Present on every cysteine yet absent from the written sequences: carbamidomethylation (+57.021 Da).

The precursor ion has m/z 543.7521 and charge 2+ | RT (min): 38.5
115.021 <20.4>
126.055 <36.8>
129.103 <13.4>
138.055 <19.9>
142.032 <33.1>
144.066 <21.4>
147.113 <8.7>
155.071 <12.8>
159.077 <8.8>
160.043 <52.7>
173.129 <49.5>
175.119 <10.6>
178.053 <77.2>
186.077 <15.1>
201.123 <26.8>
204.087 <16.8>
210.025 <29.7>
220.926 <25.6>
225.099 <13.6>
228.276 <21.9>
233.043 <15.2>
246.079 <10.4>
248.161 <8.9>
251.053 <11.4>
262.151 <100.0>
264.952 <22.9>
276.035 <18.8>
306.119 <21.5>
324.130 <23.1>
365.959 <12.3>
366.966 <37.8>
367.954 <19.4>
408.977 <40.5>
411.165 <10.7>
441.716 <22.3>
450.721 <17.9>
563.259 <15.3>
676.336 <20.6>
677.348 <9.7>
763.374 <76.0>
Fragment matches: 159.077 a2, 175.119 y1, 262.151 y2, 306.119 b3-H2O, 324.130 b3, 411.165 b4, 441.716 y7-H2O^2, 450.721 y7^2, 563.259 y4, 676.336 y5, 763.374 y6
Match: GEHSLWDSR
Match confidence: 0.99
Calculated mass: 1085.4890 Da | Precursor mass error: +0.6 ppm | Explained intensity: 32% | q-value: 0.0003

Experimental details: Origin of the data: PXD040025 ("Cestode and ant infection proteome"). Sample organism: Temnothorax nylanderi. Digestion: trypsin. These are HCD spectra acquired on Q Exactive HF.